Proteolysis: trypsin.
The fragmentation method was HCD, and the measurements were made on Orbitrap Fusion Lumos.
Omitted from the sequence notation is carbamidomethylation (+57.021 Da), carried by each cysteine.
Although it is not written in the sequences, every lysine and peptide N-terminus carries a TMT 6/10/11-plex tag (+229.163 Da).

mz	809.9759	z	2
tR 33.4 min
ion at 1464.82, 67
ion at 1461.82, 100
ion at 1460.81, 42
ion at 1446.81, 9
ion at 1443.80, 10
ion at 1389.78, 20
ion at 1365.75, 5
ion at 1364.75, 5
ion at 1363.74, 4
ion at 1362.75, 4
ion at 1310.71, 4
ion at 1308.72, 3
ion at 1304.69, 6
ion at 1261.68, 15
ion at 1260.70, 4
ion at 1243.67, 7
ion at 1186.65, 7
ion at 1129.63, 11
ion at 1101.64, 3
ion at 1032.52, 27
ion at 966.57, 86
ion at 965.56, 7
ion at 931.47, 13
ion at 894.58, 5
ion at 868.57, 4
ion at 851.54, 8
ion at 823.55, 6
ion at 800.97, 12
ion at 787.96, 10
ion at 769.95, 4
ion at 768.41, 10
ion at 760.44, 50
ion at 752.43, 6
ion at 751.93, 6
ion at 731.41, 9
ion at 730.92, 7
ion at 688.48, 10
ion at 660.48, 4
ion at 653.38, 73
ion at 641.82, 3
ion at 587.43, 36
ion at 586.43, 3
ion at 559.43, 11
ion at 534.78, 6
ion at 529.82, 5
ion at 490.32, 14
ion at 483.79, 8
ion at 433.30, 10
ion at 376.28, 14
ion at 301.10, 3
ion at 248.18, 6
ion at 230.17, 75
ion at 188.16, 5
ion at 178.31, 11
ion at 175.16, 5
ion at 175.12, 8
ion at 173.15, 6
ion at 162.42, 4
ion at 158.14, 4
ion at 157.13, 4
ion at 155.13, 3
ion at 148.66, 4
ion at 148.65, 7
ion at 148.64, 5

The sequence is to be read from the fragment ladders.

The 2+ precursor at m/z 809.9759 corresponds to a neutral mass of 1617.937 Da.

y series, read from the C-terminus, starting from water plus a proton (19.018):
y1 376.28: +357.26 = K(+229.16)
y2 433.30: +57.02 = G
y3 490.32: +57.02 = G
y4 653.38: +163.06 = Y
y5 768.41: +115.03 = D
y6 931.47: +163.06 = Y
y7 1032.52: +101.05 = T
From the last y ion up to MH+: 586.42 = K(+229.16) with the terminal +229.16

b ladder from the N-terminus, baseline proton = 1.007:
b1 587.43: +586.42 = K(+229.16) with the terminal +229.16
b2 688.48: +101.05 = T
b3 851.54: +163.06 = Y
b4 966.57: +115.03 = D
b5 1129.63: +163.06 = Y
b6 1186.65: +57.02 = G
b7 1243.67: +57.02 = G
Last b -> MH+ - H2O (whole peptide): 357.26 = K(+229.16)

The spectrum matches KTYDYGGK, whose calculated mass is 1617.933 Da.

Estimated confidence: secure, 99%
Annotated peaks:
m/z 230.17: tag ion
m/z 376.28: y(1)
m/z 433.30: y(2)
m/z 483.79: b(4)(2+)
m/z 490.32: y(3)
m/z 559.43: a(1)
m/z 587.43: b(1)
m/z 653.38: y(4)
m/z 660.48: a(2)
m/z 688.48: b(2)
m/z 768.41: y(5)
m/z 800.97: precursor-H2O(2+)
m/z 823.55: a(3)
m/z 851.54: b(3)
m/z 931.47: y(6)
m/z 966.57: b(4)
m/z 1032.52: y(7)
m/z 1101.64: a(5)
m/z 1129.63: b(5)
m/z 1186.65: b(6)
m/z 1243.67: b(7)